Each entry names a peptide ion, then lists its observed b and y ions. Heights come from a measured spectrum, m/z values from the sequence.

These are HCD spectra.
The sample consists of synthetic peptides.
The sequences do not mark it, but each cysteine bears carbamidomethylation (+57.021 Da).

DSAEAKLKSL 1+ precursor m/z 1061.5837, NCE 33
203.07 = 50 "b_2"
274.10 = 140 "b_3"
347.23 = 90 "y_3"
403.15 = 560 "b_4"
460.31 = 60 "y_4"
474.18 = 590 "b_5"
588.41 = 190 "y_5"
602.28 = 150 "b_6"
659.45 = 120 "y_6"
715.36 = 1000 "b_7"
788.49 = 30 "y_7"
843.46 = 210 "b_8"
930.49 = 160 "b_9"
946.56 = 50 "y_9"

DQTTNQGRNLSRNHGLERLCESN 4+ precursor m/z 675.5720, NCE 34
133.06 = 663 "y_1"
220.09 = 60 "y_2"
244.09 = 313 "b_2"
345.14 = 48 "b_3"
671.33 = 60 "y_17+++"
693.35 = 24 "b_18+++"
714.02 = 48 "y_18+++"
752.03 = 145 "y_19+++"
784.38 = 36 "b_20+++"
785.72 = 313 "y_20+++"
786.37 = 289 "y_13++"
819.40 = 1000 "y_21+++"
827.40 = 36 "b_21+++"
856.41 = 108 "b_22+++"
899.93 = 24 "y_15++"
1077.50 = 24 "y_9"

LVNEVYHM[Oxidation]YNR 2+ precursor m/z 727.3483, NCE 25
175.12 = 70 "y_1"
213.16 = 200 "b_2"
289.16 = 60 "y_2"
327.20 = 170 "b_3"
368.66 = 20 "y_5++"
450.20 = 30 "y_6++"
452.23 = 130 "y_3"
456.25 = 440 "b_4"
499.73 = 60 "y_7++"
555.31 = 180 "b_5"
564.25 = 70 "y_8++"
599.26 = 240 "y_4"
621.27 = 1000 "y_9++"
670.81 = 220 "y_10++"
736.32 = 490 "y_5"
855.44 = 110 "b_7"
899.38 = 760 "y_6"
998.45 = 290 "y_7"
1002.47 = 50 "b_8"
1127.49 = 110 "y_8"
1165.53 = 30 "b_9"
1241.54 = 300 "y_9"
1279.58 = 30 "b_10"

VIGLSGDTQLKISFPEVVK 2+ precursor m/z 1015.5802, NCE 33
147.11 = 414 "y_1"
213.16 = 414 "b_2"
246.18 = 414 "y_2"
270.18 = 965 "b_3"
345.25 = 241 "y_3"
470.30 = 103 "b_5"
571.34 = 1000 "y_5"
642.35 = 103 "b_7"
718.41 = 276 "y_6"
780.94 = 69 "y_14++"
805.45 = 552 "y_7"
824.45 = 310 "y_15++"
843.46 = 241 "b_16++"
871.45 = 103 "b_9"
880.99 = 103 "y_16++"
909.50 = 759 "y_17++"
918.53 = 448 "y_8"
966.05 = 241 "y_18++"
984.54 = 103 "b_10"
1046.62 = 345 "y_9"
1159.71 = 310 "y_10"
1225.72 = 241 "b_12"
1287.77 = 69 "y_11"
1388.81 = 207 "y_12"
1459.82 = 103 "b_14"
1560.86 = 207 "y_14"
1647.90 = 172 "y_15"

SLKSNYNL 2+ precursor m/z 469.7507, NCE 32
132.10 = 670 "y_1"
201.12 = 520 "b_2"
246.14 = 350 "y_2"
329.22 = 160 "b_3"
347.18 = 70 "b_6++"
416.25 = 200 "b_4"
426.23 = 90 "y_7++"
530.29 = 1000 "b_5"
693.36 = 940 "b_6"
738.38 = 590 "y_6"
807.40 = 290 "b_7"

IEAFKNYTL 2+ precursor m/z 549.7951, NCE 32
132.10 = 222 "y_1"
233.15 = 208 "y_2"
243.13 = 1000 "b_2"
314.17 = 194 "b_3"
510.26 = 28 "y_4"
638.35 = 278 "y_5"
703.38 = 69 "b_6"
785.42 = 153 "y_6"
856.46 = 444 "y_7"
866.44 = 83 "b_7"
967.49 = 125 "b_8"
985.50 = 181 "y_8"

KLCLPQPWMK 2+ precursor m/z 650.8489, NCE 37
147.11 = 220 "y_1"
242.19 = 80 "b_2"
278.15 = 300 "y_2"
306.68 = 10 "b_5++"
370.71 = 60 "b_6++"
402.22 = 80 "b_3"
419.24 = 10 "b_7++"
464.23 = 120 "y_3"
515.30 = 190 "b_4"
561.29 = 1000 "y_4"
612.35 = 20 "b_5"
740.41 = 350 "b_6"
786.40 = 490 "y_6"
899.48 = 120 "y_7"
1023.54 = 50 "b_8"
1059.51 = 150 "y_8"
1172.60 = 70 "y_9"